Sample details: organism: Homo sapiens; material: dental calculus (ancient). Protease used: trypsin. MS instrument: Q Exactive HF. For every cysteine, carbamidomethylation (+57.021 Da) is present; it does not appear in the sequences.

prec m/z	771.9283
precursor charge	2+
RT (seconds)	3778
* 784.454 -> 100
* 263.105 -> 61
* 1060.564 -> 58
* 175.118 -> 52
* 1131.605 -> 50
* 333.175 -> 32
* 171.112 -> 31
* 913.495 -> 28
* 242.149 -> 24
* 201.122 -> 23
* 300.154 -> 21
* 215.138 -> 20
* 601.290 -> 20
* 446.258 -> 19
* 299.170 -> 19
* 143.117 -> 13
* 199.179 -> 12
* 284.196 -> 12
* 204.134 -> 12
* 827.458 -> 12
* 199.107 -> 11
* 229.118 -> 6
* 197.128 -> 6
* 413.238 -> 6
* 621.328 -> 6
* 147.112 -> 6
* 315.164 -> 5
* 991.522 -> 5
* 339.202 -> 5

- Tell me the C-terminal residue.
  Lysine, i.e. K.

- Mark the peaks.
  a2	143.117
y1	147.112
b2	171.112
y2	204.134
internal IQ	242.149
b3	284.196
internal GIQ	299.170
internal IEG	300.154
y3-H2O	315.164
y3	333.175
internal PQL	339.202
internal LIEG	413.238
y4	446.258
y11-H2O^2+	621.328
y7	784.454
y8	913.495
y9	1060.564
y10	1131.605

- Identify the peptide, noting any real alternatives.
  1. LGIQAFEPQLIEGK: near certain

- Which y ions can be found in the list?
  y1, y2, y3, y4, y7, y8, y9 and y10.

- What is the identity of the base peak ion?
  m/z 784.454 = y7; the last 7 residues (PQLIEGK), charge 1+.

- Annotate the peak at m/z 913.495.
  Identity of m/z 913.495: y8 - the last 8 residues (EPQLIEGK), charge 1+.

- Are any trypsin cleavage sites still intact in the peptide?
  No missed cleavages.